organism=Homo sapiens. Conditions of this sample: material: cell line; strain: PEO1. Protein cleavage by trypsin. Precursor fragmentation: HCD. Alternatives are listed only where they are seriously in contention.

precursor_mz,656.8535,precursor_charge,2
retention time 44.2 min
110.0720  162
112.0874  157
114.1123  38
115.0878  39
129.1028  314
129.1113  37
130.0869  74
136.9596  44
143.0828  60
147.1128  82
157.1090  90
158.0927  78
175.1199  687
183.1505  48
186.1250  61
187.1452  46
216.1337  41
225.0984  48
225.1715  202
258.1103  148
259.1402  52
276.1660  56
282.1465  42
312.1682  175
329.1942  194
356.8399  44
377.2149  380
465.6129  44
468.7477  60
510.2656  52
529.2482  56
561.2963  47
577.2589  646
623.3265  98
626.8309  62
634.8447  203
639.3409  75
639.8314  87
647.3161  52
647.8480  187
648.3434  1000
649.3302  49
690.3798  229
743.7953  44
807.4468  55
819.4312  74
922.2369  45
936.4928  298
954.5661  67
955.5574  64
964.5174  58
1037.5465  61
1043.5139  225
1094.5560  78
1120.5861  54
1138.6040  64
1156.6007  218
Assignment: RLSHELAETTR
Conf.: very high, 99%
PTMs: none; Molecular formula: C54H93N19O19; Calculated monoisotopic mass: 1311.6895 Da; Precursor mass error: +2.2 ppm; Explained intensity: 59%; Bond coverage: 8 of 10; Source protein: Protein bicaudal D homolog 2 (BICD2, Q8TD16); Location: 28-38; Protein's organism: Homo sapiens
Fragment matches: 175.1199 [y1]; 276.1660 [y2]; 377.2149 [y3]; 690.3798 [y6]; 819.4312 [y7]; 1043.5139 [y9]; 1156.6007 [y10]; 623.3265 [b5]; 312.1682 [b5(2+)]; 807.4468 [b7]; 936.4928 [b8]; 468.7477 [b8(2+)]; 1037.5465 [b9]; 1138.6040 [b10]; 157.1090 [y1-H2O]; 158.0927 [y1-NH3]; 259.1402 [y2-NH3]; 510.2656 [b9-H2O(2+)]; 1120.5861 [b10-H2O]; 129.1113 [a1]; 647.8480 [parent-H2O(2+)]; 648.3434 [parent-NH3(2+)]; 225.0984 [int(SH)]; 110.0720 [imm(H)]; 112.0874 [imm(R-NH3)]